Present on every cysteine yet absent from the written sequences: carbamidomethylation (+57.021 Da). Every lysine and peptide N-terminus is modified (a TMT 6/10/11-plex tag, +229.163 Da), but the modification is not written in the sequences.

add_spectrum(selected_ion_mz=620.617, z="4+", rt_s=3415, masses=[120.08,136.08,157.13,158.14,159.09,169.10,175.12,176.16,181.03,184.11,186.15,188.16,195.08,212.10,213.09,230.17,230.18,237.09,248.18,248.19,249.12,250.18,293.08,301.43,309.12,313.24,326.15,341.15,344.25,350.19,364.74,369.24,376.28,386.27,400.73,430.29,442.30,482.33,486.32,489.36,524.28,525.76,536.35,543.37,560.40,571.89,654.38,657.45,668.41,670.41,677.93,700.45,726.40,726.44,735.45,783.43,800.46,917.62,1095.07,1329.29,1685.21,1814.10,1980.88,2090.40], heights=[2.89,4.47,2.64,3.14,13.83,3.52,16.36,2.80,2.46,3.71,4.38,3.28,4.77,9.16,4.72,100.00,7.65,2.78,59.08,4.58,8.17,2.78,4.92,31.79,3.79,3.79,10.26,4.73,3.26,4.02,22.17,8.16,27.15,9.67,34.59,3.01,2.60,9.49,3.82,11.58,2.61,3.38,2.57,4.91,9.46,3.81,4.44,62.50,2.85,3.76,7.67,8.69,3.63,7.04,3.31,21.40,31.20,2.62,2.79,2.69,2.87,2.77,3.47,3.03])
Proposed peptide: RLWDPNNPDQKPALK
Reliability: 99%
Lower-ranked matches: none
Monoisotopic mass: 2478.4316 Da | Matched intensity: 56% | Bond coverage: 9 of 14 | Residues whose order the peaks leave open: W3-D4, P5-N7, P8-D9, Q10-K11
Marked peaks:
376.28	y1 +K
489.36	y2 +L
560.40	y3 +A
657.45	y4 +P
571.89	y6++ +QK
677.93	y8++ +PD
386.27	b1 +R
250.18	b2++ +L
800.46	b4 +WD
400.73	b4++
543.37	y3-NH3
726.44	y9-NH3++
482.33	b2-NH3
668.41	b3-NH3
783.43	b4-NH3
326.15	internal PNN
341.15	internal PDQ
159.09	immonium W
230.17	tag ion

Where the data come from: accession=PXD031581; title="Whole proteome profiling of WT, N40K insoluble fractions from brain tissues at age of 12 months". Origin (species): Mus musculus. Conditions of this sample: run type: fraction series; material: hippocampus; time: 12 months of age; extract: RIPA-insoluble fraction (8 M urea, 2% SDS); tmt mix: wild type and N40K transgenic; fraction: 28. The proteins underwent trypsin digestion. Instrument: Q Exactive HF (fragmentation by HCD).